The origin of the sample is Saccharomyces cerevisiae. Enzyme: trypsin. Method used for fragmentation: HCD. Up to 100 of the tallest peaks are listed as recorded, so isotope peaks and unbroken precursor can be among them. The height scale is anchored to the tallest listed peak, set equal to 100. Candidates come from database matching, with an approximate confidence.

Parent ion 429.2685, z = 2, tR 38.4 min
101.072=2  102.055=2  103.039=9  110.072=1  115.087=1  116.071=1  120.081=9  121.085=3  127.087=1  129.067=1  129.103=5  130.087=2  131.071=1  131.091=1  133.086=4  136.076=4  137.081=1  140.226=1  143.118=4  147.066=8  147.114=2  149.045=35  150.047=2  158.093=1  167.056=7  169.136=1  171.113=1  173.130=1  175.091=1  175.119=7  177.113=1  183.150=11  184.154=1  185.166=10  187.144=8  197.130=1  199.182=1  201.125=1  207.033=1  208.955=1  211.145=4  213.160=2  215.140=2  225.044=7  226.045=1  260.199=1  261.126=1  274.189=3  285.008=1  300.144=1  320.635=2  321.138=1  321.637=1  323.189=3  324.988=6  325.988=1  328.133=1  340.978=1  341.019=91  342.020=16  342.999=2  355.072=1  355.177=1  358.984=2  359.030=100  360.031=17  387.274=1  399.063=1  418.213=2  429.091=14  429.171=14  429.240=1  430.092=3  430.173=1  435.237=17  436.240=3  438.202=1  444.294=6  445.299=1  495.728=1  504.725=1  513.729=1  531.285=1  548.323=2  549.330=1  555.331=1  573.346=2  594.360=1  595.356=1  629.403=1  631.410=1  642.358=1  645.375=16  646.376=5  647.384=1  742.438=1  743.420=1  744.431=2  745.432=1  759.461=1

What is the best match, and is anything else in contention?
* LVPLPYR [0.98]

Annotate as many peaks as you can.
435.24 -> y(3), 645.38 -> y(5), 185.17 -> a(2), 175.12 -> y(1), 646.38 -> y(5)+i, 136.08 -> Y immonium, 323.19 -> y(5)(2+), 436.24 -> y(3)+i, 548.32 -> y(4), 418.21 -> y(3)-NH3, 744.43 -> y(6), 213.16 -> b(2), 745.43 -> y(6)+i, 158.09 -> y(1)-NH3, 647.38 -> y(5)+2i, 549.33 -> y(4)+i, 531.29 -> y(4)-NH3, 137.08 -> Y immonium+i

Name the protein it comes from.
Folic acid synthesis protein FOL1 (FOL1, P53848), residues 467 to 473.